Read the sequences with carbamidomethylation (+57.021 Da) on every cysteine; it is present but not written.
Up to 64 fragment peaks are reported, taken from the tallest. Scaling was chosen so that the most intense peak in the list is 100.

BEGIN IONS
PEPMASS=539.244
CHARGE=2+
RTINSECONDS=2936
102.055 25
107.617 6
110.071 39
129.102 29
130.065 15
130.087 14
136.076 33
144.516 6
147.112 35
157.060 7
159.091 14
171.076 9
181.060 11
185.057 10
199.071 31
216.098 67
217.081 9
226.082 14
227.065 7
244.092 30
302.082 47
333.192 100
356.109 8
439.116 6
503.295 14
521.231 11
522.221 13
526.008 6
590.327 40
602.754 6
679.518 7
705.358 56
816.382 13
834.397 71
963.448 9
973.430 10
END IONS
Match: NEEDSGIWK, probability 0.99
Modifications: none
Elemental formula: C46H68N12O18
Monoisotopic mass: 1076.4775 Da
Matched intensity: 66%
Neutral mass: 1076.473 Da
Order not shown by the fragments: G6-I7
Ions assigned: y1 = 147.112, y2 = 333.192, y4 = 503.295, y5 = 590.327, y6 = 705.358, y7 = 834.397, y8 = 963.448, b2 = 244.092, y1-H2O = 129.102, y1-NH3 = 130.087, y7-H2O = 816.382, b2-H2O = 226.082, b2-NH3 = 227.065, b3-NH3 = 356.109, a2 = 216.098, E immonium = 102.055, W immonium = 159.091

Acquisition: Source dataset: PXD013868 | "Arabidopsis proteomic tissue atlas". Species of origin: Arabidopsis thaliana. The proteins were cleaved with trypsin. MS instrument: Q Exactive HF | fragmentation: HCD.